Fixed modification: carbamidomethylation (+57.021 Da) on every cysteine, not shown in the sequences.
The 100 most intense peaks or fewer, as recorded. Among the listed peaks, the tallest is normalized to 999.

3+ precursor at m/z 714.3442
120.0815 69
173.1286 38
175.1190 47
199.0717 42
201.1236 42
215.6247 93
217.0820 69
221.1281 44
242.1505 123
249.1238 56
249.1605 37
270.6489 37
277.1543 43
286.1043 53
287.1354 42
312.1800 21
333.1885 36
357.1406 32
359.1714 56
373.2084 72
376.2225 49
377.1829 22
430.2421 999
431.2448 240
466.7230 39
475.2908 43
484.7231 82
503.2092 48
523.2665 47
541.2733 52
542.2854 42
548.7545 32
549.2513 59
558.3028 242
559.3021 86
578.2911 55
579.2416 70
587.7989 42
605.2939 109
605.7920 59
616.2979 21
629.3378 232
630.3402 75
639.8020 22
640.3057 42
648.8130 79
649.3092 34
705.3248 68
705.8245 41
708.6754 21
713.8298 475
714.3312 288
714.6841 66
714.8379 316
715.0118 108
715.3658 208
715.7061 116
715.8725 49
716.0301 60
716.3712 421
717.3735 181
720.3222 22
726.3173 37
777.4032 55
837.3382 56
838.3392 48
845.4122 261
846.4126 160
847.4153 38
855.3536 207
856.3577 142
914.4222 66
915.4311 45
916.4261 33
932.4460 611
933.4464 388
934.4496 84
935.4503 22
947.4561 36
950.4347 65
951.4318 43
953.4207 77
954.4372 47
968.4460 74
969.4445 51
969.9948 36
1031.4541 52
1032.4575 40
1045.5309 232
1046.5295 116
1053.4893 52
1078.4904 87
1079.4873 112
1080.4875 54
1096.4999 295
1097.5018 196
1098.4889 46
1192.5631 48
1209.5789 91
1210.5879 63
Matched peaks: 120.08 is immonium F | 173.13 is internal IS-CO | 175.12 is y_1 | 199.07 is internal SE-H2O | 201.12 is internal IS | 215.62 is y_4 2+ | 217.08 is internal SE | 221.13 is a_2 | 242.15 is internal LQ | 249.12 is b_2 | 270.65 is y_5-H2O 2+ | 287.14 is internal SAQ | 333.19 is y_3 | 359.17 is b_3-H2O | 377.18 is b_3 | 430.24 is y_4 | 431.24 is y_4 13C | 466.72 is y_9 2+ | 523.27 is y_10 2+ | 541.27 is y_5-NH3 | 558.30 is y_5 | 559.30 is y_5 13C | 578.29 is y_11-H2O 2+ | 579.24 is b_5 | 629.34 is y_6 | 630.34 is y_6 13C | 708.68 is prec-NH3 3+ | 716.37 is y_7 | 717.37 is y_7 13C | 726.32 is b_6 | 837.34 is b_7-H2O | 838.34 is b_7-H2O 13C | 845.41 is y_8 | 846.41 is y_8 13C | 847.42 is y_8 13C2 | 855.35 is b_7 | 856.36 is b_7 13C | 932.45 is y_9 | 933.45 is y_9 13C | 934.45 is y_9 13C2 | 935.45 is y_9 13C3 | 950.43 is b_8-H2O | 951.43 is b_8-H2O 13C | 968.45 is b_8 | 969.44 is b_8 13C | 1045.53 is y_10 | 1046.53 is y_10 13C | 1078.49 is b_9-H2O | 1079.49 is b_9-H2O 13C | 1080.49 is b_9-H2O 13C2 | 1096.50 is b_9 | 1097.50 is b_9 13C | 1192.56 is b_10-NH3 | 1209.58 is b_10 | 1210.59 is b_10 13C
Shortlist:
#1 FTQN(+0.98)SFELQISESAQPGTR (almost certain, 98%)
Molecular formula: C92H141N25O34; Error: +1.6 ppm

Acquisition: Sample source (organism): Homo sapiens. For digestion, trypsin was used. Acquired with HCD fragmentation.